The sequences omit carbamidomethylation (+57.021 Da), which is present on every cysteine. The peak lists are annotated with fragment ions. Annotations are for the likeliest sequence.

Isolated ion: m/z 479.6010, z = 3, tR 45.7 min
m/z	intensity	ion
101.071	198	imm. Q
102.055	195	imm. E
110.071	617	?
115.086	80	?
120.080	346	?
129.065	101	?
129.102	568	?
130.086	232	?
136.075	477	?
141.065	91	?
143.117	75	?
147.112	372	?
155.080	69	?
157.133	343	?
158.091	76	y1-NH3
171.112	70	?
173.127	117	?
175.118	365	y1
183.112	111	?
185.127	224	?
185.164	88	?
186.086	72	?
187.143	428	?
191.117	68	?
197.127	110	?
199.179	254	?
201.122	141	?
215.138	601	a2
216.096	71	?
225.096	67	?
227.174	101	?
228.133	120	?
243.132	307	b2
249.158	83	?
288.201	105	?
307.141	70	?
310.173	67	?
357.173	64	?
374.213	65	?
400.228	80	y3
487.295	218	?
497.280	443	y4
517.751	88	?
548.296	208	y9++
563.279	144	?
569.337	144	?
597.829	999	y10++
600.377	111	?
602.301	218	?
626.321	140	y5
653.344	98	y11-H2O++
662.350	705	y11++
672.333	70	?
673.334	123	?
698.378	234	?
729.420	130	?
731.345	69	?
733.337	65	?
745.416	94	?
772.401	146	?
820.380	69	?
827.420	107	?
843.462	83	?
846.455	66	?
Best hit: LEVVRVDEPPQR [near certain]
Modified residues: none
Precursor mass error: +2.0 ppm
Matched intensity: 35%
Backbone bonds with an ion: 7 of 11
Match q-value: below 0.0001
From protein: Electron transfer flavoprotein subunit beta (ETFB, A0A671Y1S7)
Residues the ladder does not order: V4-D7, P10-Q11

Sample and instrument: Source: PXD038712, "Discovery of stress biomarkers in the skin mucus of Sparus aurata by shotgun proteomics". The sample was prepared from Sparus aurata. Sample details: material: skin mucus; treatment: hypoxia. The proteins were cleaved with trypsin. Acquisition was done on Q Exactive.